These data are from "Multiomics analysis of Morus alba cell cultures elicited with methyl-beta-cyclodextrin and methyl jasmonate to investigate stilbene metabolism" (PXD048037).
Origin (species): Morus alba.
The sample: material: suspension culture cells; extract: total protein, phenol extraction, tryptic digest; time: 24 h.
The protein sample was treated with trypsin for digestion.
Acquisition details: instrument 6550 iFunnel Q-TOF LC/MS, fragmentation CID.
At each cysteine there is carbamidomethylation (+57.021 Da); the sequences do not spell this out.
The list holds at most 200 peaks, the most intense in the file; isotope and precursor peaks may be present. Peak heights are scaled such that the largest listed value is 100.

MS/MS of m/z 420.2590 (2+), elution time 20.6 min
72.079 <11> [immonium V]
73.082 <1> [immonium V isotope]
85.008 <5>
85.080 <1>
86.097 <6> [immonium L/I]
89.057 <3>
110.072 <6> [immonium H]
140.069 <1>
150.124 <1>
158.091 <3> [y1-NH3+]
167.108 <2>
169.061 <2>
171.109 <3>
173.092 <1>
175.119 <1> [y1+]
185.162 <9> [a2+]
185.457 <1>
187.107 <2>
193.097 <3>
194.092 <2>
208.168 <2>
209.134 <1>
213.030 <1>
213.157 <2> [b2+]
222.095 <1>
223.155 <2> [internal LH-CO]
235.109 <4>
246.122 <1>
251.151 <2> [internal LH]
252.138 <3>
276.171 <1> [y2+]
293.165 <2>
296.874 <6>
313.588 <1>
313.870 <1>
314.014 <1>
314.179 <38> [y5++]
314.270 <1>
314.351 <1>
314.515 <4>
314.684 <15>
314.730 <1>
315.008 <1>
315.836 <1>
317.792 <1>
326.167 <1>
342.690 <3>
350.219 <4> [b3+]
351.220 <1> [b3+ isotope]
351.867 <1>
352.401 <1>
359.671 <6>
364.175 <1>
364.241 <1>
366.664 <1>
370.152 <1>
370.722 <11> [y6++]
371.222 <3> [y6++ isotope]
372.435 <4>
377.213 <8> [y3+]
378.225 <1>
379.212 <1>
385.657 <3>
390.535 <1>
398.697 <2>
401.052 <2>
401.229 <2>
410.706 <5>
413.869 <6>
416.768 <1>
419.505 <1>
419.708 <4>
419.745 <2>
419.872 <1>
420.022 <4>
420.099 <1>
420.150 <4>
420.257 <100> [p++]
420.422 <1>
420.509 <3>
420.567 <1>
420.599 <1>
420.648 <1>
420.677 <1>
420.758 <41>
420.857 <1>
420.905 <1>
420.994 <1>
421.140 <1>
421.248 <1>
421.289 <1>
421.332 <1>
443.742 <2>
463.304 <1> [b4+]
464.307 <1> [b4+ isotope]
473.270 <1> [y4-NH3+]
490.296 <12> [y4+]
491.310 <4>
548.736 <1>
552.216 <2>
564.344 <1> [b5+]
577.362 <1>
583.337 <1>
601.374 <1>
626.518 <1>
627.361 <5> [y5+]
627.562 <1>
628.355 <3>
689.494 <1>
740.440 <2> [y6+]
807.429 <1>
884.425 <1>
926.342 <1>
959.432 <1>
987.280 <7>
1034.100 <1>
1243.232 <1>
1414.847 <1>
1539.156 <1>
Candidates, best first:
1. VLHITTR 99%
Mods: none | Precursor error: +1.1 ppm | Matched intensity: 53% | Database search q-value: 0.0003 | Source protein: 40S ribosomal protein S20-2 (L484_014113, W9RZK8) | Location: 63-69 | Order not shown by the fragments: none